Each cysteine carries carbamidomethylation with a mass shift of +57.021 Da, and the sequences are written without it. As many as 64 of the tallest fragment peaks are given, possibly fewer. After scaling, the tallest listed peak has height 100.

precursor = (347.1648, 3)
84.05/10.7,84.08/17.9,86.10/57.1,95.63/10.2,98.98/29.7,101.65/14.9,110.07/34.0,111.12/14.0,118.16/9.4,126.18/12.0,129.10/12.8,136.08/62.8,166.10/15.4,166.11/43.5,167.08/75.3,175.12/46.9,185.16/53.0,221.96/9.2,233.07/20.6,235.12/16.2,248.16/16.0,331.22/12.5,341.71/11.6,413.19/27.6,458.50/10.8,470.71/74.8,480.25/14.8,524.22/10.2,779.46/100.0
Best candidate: VDDYTDRR 0.95
Modifications: none
Theoretical neutral mass: 1038.4730 Da
Error: -0.4 ppm
Intensity explained: 32%
Bonds covered: 4 of 7
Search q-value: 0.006
Protein match: Putative biopolymer transport protein ExbB-like 2 (HP_1445, O25986)
Organism: Helicobacter pylori
Residues the ladder does not order: D3-D6
Peak labels:
84.05/10.7 ?,84.08/17.9 ?,86.10/57.1 ?,95.63/10.2 ?,98.98/29.7 ?,101.65/14.9 ?,110.07/34.0 ?,111.12/14.0 ?,118.16/9.4 ?,126.18/12.0 ?,129.10/12.8 ?,136.08/62.8 Y immonium,166.10/15.4 ?,166.11/43.5 y2(2+),167.08/75.3 ?,175.12/46.9 y1,185.16/53.0 ?,221.96/9.2 ?,233.07/20.6 ?,235.12/16.2 ?,248.16/16.0 ?,331.22/12.5 y2,341.71/11.6 ?,413.19/27.6 y6(2+),458.50/10.8 ?,470.71/74.8 y7(2+),480.25/14.8 ?,524.22/10.2 ?,779.46/100.0 ?

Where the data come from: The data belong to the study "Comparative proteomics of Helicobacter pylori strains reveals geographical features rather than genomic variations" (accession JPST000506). Recorded for this sample: organism: Helicobacter pylori. Proteins were subjected to digestion with trypsin.